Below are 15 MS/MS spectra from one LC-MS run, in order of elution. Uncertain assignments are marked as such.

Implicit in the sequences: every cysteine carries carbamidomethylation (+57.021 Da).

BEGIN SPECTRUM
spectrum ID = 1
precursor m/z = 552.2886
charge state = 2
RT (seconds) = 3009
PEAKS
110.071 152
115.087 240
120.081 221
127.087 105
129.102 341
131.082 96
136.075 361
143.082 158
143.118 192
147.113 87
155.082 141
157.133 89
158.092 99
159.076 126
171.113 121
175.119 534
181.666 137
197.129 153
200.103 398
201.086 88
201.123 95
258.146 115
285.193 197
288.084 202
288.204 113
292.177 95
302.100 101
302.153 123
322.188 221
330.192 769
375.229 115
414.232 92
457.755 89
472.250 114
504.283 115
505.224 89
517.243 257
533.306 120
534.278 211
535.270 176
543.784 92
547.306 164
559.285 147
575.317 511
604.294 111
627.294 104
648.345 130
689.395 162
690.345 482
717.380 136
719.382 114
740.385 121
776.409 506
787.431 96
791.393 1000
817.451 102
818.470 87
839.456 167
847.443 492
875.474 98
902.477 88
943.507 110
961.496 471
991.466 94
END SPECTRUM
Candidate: AAGLTDAELSR
ID confidence: firm
Error: +0.7 ppm; Cleavages seen: 8 of 10; Source protein: XshC-Cox1 family protein (Rv0376c, O53711); Neutral mass: 1102.563 Da; Stretches of unproven order: L9-S10
Matched peaks: 175.119 y1, 375.229 y3, 504.283 y4, 575.317 y5, 690.345 y6, 791.393 y7, 961.496 y9, 143.082 b2, 200.103 b3, 414.232 b5, 158.092 y1-17, 472.250 y9-18^2+, 115.087 a2, 543.784 prec-17^2+
Probable second peptide in the scan: SAVAGATPFQR (2+), giving 159.076 b2, 258.146 b3, 648.345 y5, 719.382 y6, 776.409 y7, 847.443 y8

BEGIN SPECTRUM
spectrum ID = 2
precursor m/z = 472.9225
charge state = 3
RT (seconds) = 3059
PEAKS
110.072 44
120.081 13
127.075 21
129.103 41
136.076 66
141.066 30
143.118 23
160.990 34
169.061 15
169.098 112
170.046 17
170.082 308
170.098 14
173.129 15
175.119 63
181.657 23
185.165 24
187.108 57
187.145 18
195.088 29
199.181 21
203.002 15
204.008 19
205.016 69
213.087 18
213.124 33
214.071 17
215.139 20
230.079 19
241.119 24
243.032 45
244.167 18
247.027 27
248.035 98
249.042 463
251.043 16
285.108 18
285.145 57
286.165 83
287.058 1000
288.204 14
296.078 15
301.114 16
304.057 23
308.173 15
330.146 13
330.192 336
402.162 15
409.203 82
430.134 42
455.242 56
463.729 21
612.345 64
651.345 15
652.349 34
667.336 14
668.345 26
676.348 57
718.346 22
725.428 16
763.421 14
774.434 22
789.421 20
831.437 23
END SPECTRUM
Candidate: ITDNALIPM[+15.9949]KER
ID confidence: good
Error: +1.0 ppm; Cleavages seen: 5 of 11; Source protein: Probable succinate dehydrogenase [iron-sulfur subunit] (Succinic dehydrogenase) (Rv0247c, O53669); Neutral mass: 1415.746 Da; Stretches of unproven order: D3-L6, P8-E11
Matched peaks: 175.119 y1, 676.348 y5, 789.421 y6, 652.349 y11^2+, 215.139 b2, 612.345 y5-64, 725.428 y6-64, 187.145 a2

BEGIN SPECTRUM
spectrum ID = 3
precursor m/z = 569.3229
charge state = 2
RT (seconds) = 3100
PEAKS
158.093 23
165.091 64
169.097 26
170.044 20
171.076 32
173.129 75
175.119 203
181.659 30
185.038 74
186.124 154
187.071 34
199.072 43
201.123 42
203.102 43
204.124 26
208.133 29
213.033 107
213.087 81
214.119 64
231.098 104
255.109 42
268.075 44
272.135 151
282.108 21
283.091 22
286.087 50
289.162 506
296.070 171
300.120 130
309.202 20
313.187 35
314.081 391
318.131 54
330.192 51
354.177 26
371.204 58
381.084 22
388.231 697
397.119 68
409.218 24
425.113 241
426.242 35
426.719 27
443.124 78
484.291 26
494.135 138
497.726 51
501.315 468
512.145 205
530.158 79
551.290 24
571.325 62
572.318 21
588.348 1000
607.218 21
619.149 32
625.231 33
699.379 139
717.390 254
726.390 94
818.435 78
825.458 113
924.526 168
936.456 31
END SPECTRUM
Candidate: NVVVSNVPGPR
ID confidence: good
Error: +0.9 ppm; Cleavages seen: 5 of 10; Source protein: Putative diacyglycerol O-acyltransferase Rv3087 (Rv3087, P9WKB1); Neutral mass: 1136.631 Da; Stretches of unproven order: N1-V2, S5-V7, P8-P10
Matched peaks: 175.119 y1, 426.242 y4, 726.390 y7, 825.458 y8, 924.526 y9, 214.119 b2, 313.187 b3, 158.093 y1-17, 409.218 y4-17, 186.124 a2

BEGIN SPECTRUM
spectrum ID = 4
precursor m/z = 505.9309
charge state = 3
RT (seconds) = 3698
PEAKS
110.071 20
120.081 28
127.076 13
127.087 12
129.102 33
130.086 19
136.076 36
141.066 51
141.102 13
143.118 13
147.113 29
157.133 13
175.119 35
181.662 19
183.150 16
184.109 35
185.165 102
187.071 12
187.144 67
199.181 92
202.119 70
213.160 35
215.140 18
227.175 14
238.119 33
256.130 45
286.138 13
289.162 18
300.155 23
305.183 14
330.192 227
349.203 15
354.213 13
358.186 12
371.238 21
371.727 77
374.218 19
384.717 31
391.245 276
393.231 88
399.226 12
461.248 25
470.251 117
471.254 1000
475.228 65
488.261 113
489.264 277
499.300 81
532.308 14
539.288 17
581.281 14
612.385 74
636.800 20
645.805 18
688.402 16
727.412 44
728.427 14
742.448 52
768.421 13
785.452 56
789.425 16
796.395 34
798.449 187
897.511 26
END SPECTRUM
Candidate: LTEGLVGNGSIGEGGR
ID confidence: good
Error: +1.3 ppm; Cleavages seen: 4 of 15; Source protein: 3-oxoacyl-[acyl-carrier-protein] reductase [NADH] (fabG4, I6Y778); Neutral mass: 1514.771 Da; Stretches of unproven order: L1-T2, E3-I11, G12-E13
Matched peaks: 175.119 y1, 289.162 y3, 475.228 y5, 238.119 y5^2+, 215.140 b2, 187.144 a2

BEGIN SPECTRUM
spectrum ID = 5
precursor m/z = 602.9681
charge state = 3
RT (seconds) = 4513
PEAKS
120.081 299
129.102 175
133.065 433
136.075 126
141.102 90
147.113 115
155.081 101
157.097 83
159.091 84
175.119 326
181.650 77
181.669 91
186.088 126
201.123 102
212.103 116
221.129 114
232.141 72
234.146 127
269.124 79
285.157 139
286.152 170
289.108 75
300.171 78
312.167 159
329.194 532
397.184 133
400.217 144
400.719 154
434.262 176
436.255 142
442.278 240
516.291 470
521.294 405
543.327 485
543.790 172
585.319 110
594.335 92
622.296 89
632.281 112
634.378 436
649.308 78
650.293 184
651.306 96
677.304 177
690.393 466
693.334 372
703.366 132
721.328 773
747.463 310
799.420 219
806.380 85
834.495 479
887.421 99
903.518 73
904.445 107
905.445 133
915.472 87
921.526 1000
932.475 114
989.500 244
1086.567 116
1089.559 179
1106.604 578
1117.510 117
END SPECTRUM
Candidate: DRNYTAPGGGQFTLPGR
ID confidence: firm
Error: +0.9 ppm; Cleavages seen: 8 of 16; Source protein: Malate synthase G (glcB, P9WK17); Neutral mass: 1805.882 Da; Stretches of unproven order: D1-T5, P7-Q11
Matched peaks: 175.119 y1, 232.141 y2, 329.194 y3, 442.278 y4, 543.327 y5, 690.393 y6, 1086.567 y11, 543.790 y11^2+, 650.293 b5, 721.328 b6, 1117.510 b11, 312.167 y3-17, 915.472 y9-17, 632.281 b5-18, 622.296 a5, 693.334 a6, 212.103 internal PGG, 269.124 internal PGGG, 397.184 internal PGGGQ, 120.081 imm(F), 136.075 imm(Y)

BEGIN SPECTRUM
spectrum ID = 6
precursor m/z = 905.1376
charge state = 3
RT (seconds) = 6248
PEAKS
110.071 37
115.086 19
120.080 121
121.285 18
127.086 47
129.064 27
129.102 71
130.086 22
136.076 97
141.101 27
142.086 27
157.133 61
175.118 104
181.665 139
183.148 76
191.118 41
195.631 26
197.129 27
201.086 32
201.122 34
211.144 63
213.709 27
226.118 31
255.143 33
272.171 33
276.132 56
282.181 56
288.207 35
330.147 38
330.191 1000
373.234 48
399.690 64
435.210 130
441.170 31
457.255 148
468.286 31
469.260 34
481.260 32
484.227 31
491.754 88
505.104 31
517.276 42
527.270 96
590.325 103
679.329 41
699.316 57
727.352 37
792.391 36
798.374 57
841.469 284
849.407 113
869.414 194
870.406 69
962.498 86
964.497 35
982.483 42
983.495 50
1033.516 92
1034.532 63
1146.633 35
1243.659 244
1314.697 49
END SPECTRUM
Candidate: VPGGSGGGSAAALAAFQAPLAIGSDTGGSIR
ID confidence: good
Error: +2.9 ppm; Cleavages seen: 14 of 30; Source protein: Glutamyl-tRNA(Gln) amidotransferase subunit A (gatA, P9WQA1); Neutral mass: 2712.391 Da; Stretches of unproven order: V1-P2, G3-A11, A14-Q17, S24-D25, T26-S29
Matched peaks: 175.118 y1, 288.207 y2, 590.325 y6, 792.391 y8, 849.407 y9, 962.498 y10, 1033.516 y11, 517.276 y11^2+, 1146.633 y12, 1243.659 y13, 1314.697 y14, 197.129 b2, 798.374 b11, 869.414 b12, 982.483 b13, 964.497 b13-18, 282.181 internal APL, 120.080 imm(F)

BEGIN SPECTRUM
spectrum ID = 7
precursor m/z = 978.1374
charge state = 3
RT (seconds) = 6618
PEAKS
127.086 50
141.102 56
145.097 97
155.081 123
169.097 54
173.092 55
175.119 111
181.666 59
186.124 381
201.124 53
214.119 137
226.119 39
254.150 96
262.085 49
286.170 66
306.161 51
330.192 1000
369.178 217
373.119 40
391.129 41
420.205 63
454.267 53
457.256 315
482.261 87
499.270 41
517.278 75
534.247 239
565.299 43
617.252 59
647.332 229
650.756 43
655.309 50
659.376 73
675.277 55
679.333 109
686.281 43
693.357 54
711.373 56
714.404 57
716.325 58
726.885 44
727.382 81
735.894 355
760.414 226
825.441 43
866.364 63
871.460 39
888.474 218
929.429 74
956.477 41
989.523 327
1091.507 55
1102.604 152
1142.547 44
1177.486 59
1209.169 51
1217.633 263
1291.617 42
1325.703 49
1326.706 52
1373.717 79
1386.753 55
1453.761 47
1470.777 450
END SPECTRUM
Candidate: HIDHPSEVVQVGDEVTVEVLDVDMDR
ID confidence: tentative
Neutral mass: 2931.390 Da
Matched peaks: 175.119 y1, 1091.507 y9, 1291.617 y11, 1142.547 b10

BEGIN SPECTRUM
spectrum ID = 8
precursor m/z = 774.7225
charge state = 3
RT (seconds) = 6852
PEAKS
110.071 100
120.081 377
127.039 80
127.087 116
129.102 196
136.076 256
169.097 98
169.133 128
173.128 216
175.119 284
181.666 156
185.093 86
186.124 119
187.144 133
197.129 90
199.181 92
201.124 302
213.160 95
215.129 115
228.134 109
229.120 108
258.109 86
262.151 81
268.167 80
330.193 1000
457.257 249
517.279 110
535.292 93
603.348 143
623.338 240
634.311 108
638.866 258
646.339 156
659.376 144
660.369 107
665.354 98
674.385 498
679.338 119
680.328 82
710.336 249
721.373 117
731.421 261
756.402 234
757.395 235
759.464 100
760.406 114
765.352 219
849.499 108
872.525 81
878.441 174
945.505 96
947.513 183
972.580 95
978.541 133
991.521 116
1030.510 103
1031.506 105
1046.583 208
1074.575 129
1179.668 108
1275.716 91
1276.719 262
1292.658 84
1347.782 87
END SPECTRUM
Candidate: DLTTGEQVSVSMDSVVAEVISR
ID confidence: good
Error: +1.6 ppm; Cleavages seen: 8 of 21; Source protein: Histidine--tRNA ligase (hisS, P9WFV5); Neutral mass: 2321.146 Da; Stretches of unproven order: D1-L2, T3-V10, S11-M12, D13-S14, E18-I20
Matched peaks: 175.119 y1, 262.151 y2, 603.348 y5, 674.385 y6, 872.525 y8, 1074.575 y10, 1292.658 y12, 229.120 b2, 1030.510 b10, 201.124 a2, 1031.506 b10 13C

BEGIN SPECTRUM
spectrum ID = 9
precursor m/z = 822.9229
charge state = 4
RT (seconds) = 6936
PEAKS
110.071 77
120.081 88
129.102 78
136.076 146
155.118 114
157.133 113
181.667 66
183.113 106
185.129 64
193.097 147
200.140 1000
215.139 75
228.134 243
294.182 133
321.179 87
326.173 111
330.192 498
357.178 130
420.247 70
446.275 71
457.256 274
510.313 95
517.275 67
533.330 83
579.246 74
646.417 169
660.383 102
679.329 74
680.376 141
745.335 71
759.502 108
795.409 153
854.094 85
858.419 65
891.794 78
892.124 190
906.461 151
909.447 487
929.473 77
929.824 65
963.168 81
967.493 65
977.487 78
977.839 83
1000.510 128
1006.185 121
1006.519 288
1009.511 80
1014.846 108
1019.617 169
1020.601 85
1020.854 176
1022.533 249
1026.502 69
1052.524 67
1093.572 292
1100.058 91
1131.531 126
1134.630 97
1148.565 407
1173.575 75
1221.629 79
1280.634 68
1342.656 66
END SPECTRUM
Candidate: GYISGYFVTDPERQEAVLEDPYILLVSSK
ID confidence: good
Error: +0.7 ppm; Cleavages seen: 6 of 28; Source protein: Chaperonin GroEL 2 (groEL2, P9WPE7); Neutral mass: 3287.662 Da; Stretches of unproven order: G1-D20, P21-Y22, S27-K29
Matched peaks: 321.179 y3, 420.247 y4, 533.330 y5, 646.417 y6, 759.502 y7, 1019.617 y9, 510.313 y9^2+, 129.102 y1-18, 680.376 y12-17^2+, 193.097 a2, 120.081 imm(F), 136.076 imm(Y)
Probable second peptide in the scan: ALTTAGDDLASDLQAINDSFGTLR (3+), giving 185.129 b2, 446.275 y4, 745.335 b8, 858.419 b9, 909.447 y8, 1022.533 y9, 1093.572 y10, 1221.629 y11

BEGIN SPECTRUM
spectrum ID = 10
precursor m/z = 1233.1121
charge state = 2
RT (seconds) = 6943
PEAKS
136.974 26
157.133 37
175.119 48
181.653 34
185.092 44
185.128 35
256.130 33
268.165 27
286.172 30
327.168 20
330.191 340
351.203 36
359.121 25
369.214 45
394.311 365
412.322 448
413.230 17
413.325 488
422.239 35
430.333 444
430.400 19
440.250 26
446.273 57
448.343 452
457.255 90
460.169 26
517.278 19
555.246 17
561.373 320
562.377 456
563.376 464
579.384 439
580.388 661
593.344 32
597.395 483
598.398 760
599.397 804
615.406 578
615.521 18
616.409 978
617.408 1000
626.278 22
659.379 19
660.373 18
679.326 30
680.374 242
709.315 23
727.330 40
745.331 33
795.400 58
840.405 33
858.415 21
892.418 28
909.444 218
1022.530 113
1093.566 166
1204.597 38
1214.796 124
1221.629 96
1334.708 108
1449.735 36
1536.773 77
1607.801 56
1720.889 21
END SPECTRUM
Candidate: ALTTAGDDLASDLQAINDSFGTLR
ID confidence: good
Error: +0.6 ppm; Cleavages seen: 15 of 23; Source protein: Putative antitoxin VapB10 (vapB10, P9WLZ1); Neutral mass: 2464.210 Da; Stretches of unproven order: A1-L2, T3-D8, G21-L23
Matched peaks: 175.119 y1, 446.273 y4, 593.344 y5, 680.374 y6, 795.400 y7, 909.444 y8, 1022.530 y9, 1093.566 y10, 1221.629 y11, 1334.708 y12, 1449.735 y13, 1536.773 y14, 1607.801 y15, 1720.889 y16, 185.128 b2, 745.331 b8, 858.415 b9, 892.418 y8-17, 1204.597 y11-17, 268.165 b3-18, 369.214 b4-18, 440.250 b5-18, 727.330 b8-18, 840.405 b9-18, 157.133 a2

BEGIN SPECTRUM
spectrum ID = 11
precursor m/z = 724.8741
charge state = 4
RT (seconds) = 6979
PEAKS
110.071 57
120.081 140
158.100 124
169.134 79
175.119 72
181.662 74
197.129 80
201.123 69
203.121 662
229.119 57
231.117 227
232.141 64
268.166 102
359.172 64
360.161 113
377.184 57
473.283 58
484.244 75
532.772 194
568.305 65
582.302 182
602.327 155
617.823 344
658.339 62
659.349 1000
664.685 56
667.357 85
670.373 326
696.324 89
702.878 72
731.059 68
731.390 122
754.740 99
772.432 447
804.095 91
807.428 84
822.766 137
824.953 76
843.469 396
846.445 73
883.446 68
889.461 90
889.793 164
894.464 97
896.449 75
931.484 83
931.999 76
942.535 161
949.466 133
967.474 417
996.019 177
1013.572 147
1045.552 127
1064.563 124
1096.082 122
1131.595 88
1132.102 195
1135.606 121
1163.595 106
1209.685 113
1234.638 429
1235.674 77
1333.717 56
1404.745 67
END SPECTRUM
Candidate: MVEAGFATVEDVDKAVVAGLSHPMGPLR
ID confidence: firm
Error: +1.7 ppm; Cleavages seen: 13 of 27; Source protein: 3-hydroxybutyryl-CoA dehydrogenase (fadB2, P9WNP7); Neutral mass: 2895.467 Da; Stretches of unproven order: M1-V2, G5-F6, E10-V17, G19-L20, P23-L27
Matched peaks: 175.119 y1, 670.373 y6, 807.428 y7, 894.464 y8, 1064.563 y10, 1135.606 y11, 568.305 y11^2+, 996.019 y19^2+, 1045.552 y20^2+, 1096.082 y21^2+, 731.059 y21^3+, 1131.595 y22^2+, 754.740 y22^3+, 822.766 y24^3+, 846.445 y25^3+, 889.461 y26^3+, 231.117 b2, 360.161 b3, 203.121 a2, 268.166 internal GPL, 377.184 internal GFAT, 110.071 imm(H), 120.081 imm(F), 731.390 y21^3+ 13C, 889.793 y26^3+ 13C, 1132.102 y22^2+ 13C

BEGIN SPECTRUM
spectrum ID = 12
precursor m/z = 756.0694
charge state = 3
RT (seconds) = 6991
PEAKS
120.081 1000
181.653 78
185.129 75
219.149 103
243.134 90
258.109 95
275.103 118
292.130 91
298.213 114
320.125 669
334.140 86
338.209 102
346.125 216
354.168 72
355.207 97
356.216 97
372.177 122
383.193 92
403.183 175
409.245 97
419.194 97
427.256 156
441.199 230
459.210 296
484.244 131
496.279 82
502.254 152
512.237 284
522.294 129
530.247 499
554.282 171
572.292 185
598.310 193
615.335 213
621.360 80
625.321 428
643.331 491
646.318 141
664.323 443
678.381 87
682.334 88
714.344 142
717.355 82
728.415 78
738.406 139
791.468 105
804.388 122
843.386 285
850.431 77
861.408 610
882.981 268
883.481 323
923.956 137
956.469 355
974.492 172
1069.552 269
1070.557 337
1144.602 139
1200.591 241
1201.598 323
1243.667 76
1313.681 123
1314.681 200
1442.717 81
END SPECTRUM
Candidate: SSIDVPPDLVVGLLGSADENLR
ID confidence: good
Error: +0.5 ppm; Cleavages seen: 10 of 21; Source protein: PhoH-like protein (Rv2368c, P9WIA3); Neutral mass: 2265.186 Da; Stretches of unproven order: S1-D4, P6-D8, L9-V10, G12-L13, D18-R22
Matched peaks: 646.318 y5, 717.355 y6, 804.388 y7, 861.408 y8, 974.492 y9, 1144.602 y11, 1243.667 y12, 728.415 y14^2+, 882.981 y17^2+, 403.183 b4, 502.254 b5, 1070.557 y10-17, 484.244 b5-18, 427.256 internal DLVV, 522.294 internal PPDLV, 621.360 internal PPDLVV, 883.481 y17^2+ 13C
Probable second peptide in the scan: DGFVFGEAGALMLIETEEHAK (3+), giving 320.125 b3, 355.207 y3, 419.194 b4, 714.344 y6, 843.386 y7, 956.469 y8, 1069.552 y9, 1200.591 y10, 1313.681 y11

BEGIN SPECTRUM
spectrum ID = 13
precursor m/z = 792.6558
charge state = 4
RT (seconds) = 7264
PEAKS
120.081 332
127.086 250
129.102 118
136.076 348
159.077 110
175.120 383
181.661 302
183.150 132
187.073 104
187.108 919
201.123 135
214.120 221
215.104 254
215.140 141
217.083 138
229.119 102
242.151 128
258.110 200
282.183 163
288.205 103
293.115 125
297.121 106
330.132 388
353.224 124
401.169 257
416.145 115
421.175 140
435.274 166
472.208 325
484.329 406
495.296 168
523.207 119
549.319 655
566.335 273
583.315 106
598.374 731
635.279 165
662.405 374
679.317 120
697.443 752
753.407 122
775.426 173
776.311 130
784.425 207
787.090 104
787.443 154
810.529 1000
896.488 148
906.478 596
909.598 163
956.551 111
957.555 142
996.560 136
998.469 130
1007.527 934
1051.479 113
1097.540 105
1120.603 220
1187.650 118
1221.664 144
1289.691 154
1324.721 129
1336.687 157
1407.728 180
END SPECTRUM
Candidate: VNPLAAWTDQDVQEYIADNDVLVNPLVR
ID confidence: good
Error: +0.2 ppm; Cleavages seen: 10 of 27; Source protein: Adenosine 5'-phosphosulfate reductase (cysH, P9WIK3); Neutral mass: 3166.594 Da; Stretches of unproven order: V1-N2, P3-A5, W7-I16, A17-D20, P25-V27
Matched peaks: 175.120 y1, 484.329 y4, 598.374 y5, 697.443 y6, 810.529 y7, 909.598 y8, 1324.721 y12, 214.120 b2, 495.296 b5, 566.335 b6, 282.183 internal PLA, 353.224 internal PLAA, 416.145 internal ADND, 421.175 internal QEY, 472.208 internal DVQE, 136.076 imm(Y)

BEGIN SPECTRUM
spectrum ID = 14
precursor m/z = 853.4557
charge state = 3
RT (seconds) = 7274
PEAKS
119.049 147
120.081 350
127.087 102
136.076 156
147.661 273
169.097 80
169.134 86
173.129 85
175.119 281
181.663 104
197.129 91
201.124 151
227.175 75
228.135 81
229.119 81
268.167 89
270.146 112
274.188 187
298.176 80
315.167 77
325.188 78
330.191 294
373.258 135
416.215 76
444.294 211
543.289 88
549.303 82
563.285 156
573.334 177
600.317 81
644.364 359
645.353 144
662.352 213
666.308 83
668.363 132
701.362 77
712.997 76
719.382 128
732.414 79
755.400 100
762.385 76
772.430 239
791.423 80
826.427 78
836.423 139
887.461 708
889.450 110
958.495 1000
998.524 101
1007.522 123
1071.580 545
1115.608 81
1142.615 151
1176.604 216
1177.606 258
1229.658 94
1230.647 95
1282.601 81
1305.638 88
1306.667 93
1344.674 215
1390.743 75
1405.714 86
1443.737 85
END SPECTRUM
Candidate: TSVQFVGPLSVVDSALADQAEAVVR
ID confidence: firm
Error: +2.5 ppm; Cleavages seen: 18 of 24; Source protein: Oxygen sensor histidine kinase response regulator DevS/DosS (devS, P9WGK3); Neutral mass: 2557.345 Da; Stretches of unproven order: T1-Q4, P8-V11
Matched peaks: 175.119 y1, 274.188 y2, 373.258 y3, 444.294 y4, 573.334 y5, 644.364 y6, 772.430 y7, 887.461 y8, 958.495 y9, 1071.580 y10, 1142.615 y11, 1229.658 y12, 1344.674 y13, 1443.737 y14, 416.215 b4, 563.285 b5, 662.352 b6, 719.382 b7, 1115.608 b11, 755.400 y7-17, 270.146 b3-18, 701.362 b7-18, 173.129 internal LS-28, 201.124 internal LS, 228.135 internal VQ, 268.167 internal GPL, 298.176 internal PLS, 315.167 internal SVQ, 120.081 imm(F)

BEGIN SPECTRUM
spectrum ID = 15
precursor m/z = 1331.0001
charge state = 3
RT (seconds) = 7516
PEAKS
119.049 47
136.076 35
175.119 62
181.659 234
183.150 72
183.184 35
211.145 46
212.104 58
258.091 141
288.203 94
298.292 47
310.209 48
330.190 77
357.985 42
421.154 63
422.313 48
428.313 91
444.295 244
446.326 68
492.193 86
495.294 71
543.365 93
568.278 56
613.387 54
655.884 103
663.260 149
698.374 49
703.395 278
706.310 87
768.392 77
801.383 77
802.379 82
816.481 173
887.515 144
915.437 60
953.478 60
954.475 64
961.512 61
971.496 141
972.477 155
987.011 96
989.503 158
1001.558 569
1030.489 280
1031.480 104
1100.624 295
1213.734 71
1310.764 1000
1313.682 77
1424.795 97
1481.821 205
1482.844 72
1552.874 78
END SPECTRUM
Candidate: GIGGYGNSLGLPNIGGETVFDPCYAGNPLVNALCVGVLR
ID confidence: good
Error: +0.4 ppm; Cleavages seen: 17 of 38; Source protein: Phosphoribosylformylglycinamidine synthase subunit PurL (purL, P9WHL7); Neutral mass: 3989.978 Da; Stretches of unproven order: G1-S8, L9-L11, P12-I14, G15-D21, P22-Y24, P28-L29, G36-V37
Matched peaks: 175.119 y1, 288.203 y2, 444.295 y4, 543.365 y5, 703.395 y6, 816.481 y7, 887.515 y8, 1001.558 y9, 1100.624 y10, 1310.764 y12, 655.884 y12^2+, 1424.795 y13, 1481.821 y14, 1552.874 y15, 987.011 y18^2+, 706.310 b8, 989.503 b11, 1313.682 b14, 801.383 b9-18, 802.379 b9-17, 971.496 b11-18, 972.477 b11-17, 961.512 a11, 183.150 internal LP-28, 211.145 internal LP, 212.104 internal PN, 258.091 internal PC, 421.154 internal PCY, 492.193 internal PCYA, 495.294 internal PLVNA, 568.278 internal PNIGGE, 663.260 internal PCYAGN, 136.076 imm(Y)

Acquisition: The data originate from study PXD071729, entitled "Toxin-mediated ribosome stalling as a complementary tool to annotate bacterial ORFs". This sample is of Mycobacterium tuberculosis H37Rv origin. Proteins were cut into peptides with trypsin. What were the spectra measured on? Orbitrap Eclipse.